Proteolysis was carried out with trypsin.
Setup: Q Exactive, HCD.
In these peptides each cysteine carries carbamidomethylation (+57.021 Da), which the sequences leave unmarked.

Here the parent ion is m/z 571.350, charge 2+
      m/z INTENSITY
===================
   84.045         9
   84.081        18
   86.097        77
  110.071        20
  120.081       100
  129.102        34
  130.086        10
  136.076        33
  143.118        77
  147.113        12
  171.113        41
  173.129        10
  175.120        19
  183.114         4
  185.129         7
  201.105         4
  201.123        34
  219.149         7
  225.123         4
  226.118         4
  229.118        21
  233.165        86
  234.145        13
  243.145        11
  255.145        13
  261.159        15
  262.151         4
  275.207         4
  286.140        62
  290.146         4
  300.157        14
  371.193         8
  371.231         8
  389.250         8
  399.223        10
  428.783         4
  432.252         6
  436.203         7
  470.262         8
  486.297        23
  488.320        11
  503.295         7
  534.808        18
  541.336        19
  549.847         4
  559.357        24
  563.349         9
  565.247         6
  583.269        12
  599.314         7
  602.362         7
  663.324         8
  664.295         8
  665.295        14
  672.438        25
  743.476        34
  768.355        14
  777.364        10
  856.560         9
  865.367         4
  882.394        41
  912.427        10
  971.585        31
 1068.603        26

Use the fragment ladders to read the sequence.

The precursor appears at m/z 571.350 with charge 2+; its neutral mass is 1140.685 Da.

y series | from C-terminus | start H2O + H+ (19.018):
y1 147.113: +128.095 = K
y2 275.207: +128.094 = K
y3 389.250: +114.043 = N
y4 488.320: +99.070 = V
y5 559.357: +71.037 = A
y6 672.438: +113.081 = L/I
y7 743.476: +71.038 = A
y8 856.560: +113.084 = L/I
y9 971.585: +115.025 = D
Final y -> MH+: 170.11 = tentatively A + V, or G + L/I, order unknown

The b-ion series, read from the N-terminus, with a start of 1.007 (one proton):
b2 171.113: +170.106 = tentatively A + V, or G + L/I, order unknown
b3 286.140: +115.027 = D
b4 399.223: +113.083 = L/I
b5 470.262: +71.039 = A

Together the steps give [gap 170.106]DLALAVNKK, with each open stretch written as its mass. Mass does not tell L from I, so L stands for either.

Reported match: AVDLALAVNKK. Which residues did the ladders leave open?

- AV: calculated 170.106, observed 170.106
The whole peptide comes to 1140.687 Da, against 1140.685 measured.

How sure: confident
Interpreted peaks: Imm-K-NH3 (84.08) | Imm-L/I (86.10) | y1-H2O (129.10) | y1-NH3 (130.09) | a2 (143.12) | y1 (147.11) | b2 (171.11) | y2 (275.21) | b3 (286.14) | internal DLA (300.16) | a4 (371.23) | y3 (389.25) | b4 (399.22) | y8^2 (428.78) | b5 (470.26) | y9^2 (486.30) | y4 (488.32) | y5 (559.36) | y6 (672.44) | y7 (743.48) | y8 (856.56) | y9 (971.59)